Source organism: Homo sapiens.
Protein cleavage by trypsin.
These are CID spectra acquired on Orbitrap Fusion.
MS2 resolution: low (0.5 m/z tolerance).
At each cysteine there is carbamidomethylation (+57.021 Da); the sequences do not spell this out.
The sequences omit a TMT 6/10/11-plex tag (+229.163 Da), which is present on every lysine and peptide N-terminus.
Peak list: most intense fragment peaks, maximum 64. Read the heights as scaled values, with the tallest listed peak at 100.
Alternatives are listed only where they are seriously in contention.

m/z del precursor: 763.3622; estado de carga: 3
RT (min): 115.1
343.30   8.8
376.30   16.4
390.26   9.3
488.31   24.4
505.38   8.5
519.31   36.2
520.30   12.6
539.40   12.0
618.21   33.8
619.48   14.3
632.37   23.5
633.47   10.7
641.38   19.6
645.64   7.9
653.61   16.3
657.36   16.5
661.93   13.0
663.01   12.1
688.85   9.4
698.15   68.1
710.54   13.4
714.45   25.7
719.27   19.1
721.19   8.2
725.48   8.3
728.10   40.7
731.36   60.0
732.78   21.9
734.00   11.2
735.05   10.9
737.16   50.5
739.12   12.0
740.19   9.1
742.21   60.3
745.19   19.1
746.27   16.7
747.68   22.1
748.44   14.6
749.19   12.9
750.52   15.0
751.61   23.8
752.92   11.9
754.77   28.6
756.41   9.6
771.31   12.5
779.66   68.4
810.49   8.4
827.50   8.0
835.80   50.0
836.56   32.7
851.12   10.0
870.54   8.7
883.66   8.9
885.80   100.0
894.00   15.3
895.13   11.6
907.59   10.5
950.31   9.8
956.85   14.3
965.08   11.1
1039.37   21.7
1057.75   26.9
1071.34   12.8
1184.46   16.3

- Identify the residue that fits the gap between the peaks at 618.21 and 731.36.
  That is a gap of 113.15, so it matches leucine or isoleucine (L/I) (residue mass 113.08).

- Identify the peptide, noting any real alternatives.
  MASISDQDMDAYLVEQSR (99%)

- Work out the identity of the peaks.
  y3 (390.26) | y4 or b3 (519.31) | y5 (618.21) | b4 (632.37) | b4 M+1 (633.47) | b11(2+) (698.15) | y12(2+) (728.10) | y6 (731.36) | b12(2+) (779.66) | b13(2+) (835.80) | b14(2+) or y15(2+) (885.80) | b17(2+) (1057.75)

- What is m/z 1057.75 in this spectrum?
  At m/z 1057.75: b17(2+), corresponding to the first 17 residues (MASISDQDMDAYLVEQS), charge 2+.

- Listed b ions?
  b4, b11, b12, b13 and b17.

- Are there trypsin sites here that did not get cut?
  No site was missed.